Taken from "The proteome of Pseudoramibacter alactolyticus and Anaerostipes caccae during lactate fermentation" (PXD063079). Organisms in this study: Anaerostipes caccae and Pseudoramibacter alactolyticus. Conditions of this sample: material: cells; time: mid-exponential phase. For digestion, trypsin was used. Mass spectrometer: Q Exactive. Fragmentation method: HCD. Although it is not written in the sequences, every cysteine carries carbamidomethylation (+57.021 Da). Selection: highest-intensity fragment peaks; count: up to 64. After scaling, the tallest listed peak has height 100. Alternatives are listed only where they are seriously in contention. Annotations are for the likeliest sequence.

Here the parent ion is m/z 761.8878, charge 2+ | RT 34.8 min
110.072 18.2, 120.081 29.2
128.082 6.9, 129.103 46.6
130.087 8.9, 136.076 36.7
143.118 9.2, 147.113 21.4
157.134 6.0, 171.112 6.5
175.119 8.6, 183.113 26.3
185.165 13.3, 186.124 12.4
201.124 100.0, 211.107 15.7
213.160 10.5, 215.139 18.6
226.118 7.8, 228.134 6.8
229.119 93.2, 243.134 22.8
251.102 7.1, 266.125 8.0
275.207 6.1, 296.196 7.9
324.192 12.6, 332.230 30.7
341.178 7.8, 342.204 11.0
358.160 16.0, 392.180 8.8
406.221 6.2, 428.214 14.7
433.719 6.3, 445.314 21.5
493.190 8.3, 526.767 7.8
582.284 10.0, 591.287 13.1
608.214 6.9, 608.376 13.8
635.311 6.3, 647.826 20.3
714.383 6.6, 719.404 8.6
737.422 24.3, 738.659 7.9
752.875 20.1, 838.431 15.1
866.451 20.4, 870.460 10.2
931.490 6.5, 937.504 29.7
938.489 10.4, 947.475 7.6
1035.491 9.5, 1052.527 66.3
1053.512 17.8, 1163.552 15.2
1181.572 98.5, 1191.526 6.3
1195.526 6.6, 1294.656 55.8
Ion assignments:
* 129.103 = y1-18
* 130.087 = y1-17
* 136.076 = Imm-Y
* 143.118 = int(LG-28)
* 147.113 = y1
* 171.112 = int(LG)
* 185.165 = int(VI-28)
* 186.124 = int(GK)
* 201.124 = a2
* 211.107 = b2-18
* 213.160 = int(VI)
* 215.139 = int(IE-28)
* 229.119 = b2
* 243.134 = int(IE)
* 275.207 = y2
* 324.192 = b3-18
* 332.230 = y3
* 342.204 = b3
* 358.160 = int(IED)
* 445.314 = y4
* 493.190 = int(AEEY)
* 526.767 = y9^2
* 582.284 = y10-18^2
* 591.287 = y10^2
* 608.376 = y5
* 647.826 = y11^2
* 719.404 = y6-18
* 737.422 = y6
* 752.875 = precursor-18^2
* 866.451 = y7
* 937.504 = y8
* 1035.491 = y9-17
* 1052.527 = y9
* 1163.552 = y10-18
* 1181.572 = y10
* 1191.526 = b10
* 1294.656 = y11
ID: EVIEDAEEYLGKK, probability 0.99
PTMs: none; Molecular formula: C67H107N15O25; Monoisotopic mass: 1521.7563 Da; Share of listed intensity explained: 77%; Backbone bonds with an ion: 11 of 12; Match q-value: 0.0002; Protein match: Glycolate oxidase, subunit GlcD (ANACAC_01353, B0MCR1); Position in protein: 260-272; Neutral mass: 1521.761 Da